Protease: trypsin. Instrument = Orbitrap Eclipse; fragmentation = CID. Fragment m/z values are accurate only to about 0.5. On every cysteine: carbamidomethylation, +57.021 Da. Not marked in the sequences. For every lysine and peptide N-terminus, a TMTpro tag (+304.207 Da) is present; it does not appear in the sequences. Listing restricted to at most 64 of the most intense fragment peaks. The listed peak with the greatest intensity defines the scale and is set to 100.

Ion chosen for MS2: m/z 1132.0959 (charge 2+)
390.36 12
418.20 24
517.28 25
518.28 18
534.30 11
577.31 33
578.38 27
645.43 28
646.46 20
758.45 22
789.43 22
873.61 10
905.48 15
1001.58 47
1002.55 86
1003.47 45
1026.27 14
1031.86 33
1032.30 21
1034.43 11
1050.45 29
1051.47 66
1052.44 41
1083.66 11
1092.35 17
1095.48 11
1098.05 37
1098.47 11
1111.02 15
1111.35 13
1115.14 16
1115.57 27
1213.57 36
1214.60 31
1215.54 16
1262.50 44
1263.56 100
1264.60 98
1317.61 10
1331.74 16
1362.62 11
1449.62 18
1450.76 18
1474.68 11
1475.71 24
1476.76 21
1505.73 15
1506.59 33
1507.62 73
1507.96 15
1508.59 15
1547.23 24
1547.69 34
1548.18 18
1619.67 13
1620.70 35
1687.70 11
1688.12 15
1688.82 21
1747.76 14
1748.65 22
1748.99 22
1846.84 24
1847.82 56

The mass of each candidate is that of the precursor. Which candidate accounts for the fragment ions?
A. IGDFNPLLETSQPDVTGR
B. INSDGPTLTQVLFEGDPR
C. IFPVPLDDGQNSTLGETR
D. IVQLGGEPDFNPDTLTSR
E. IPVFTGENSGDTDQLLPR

D (IVQLGGEPDFNPDTLTSR). b and y ions matched in the spectrum: 2 for A, 2 for B, 3 for C, 14 for D and 3 for E.

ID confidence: 0.99
Fragment matches: b7 = 1001.58, y11 = 1262.50, b9 = 1213.57, y5 = 577.31, b9+i = 1214.60, y9 = 1050.45, b3 = 645.43, b2 = 517.28, b1 = 418.20, b4 = 758.45, y7 = 789.43, y14 = 1505.73, a1 = 390.36, b11 = 1474.68, b8 = 1098.47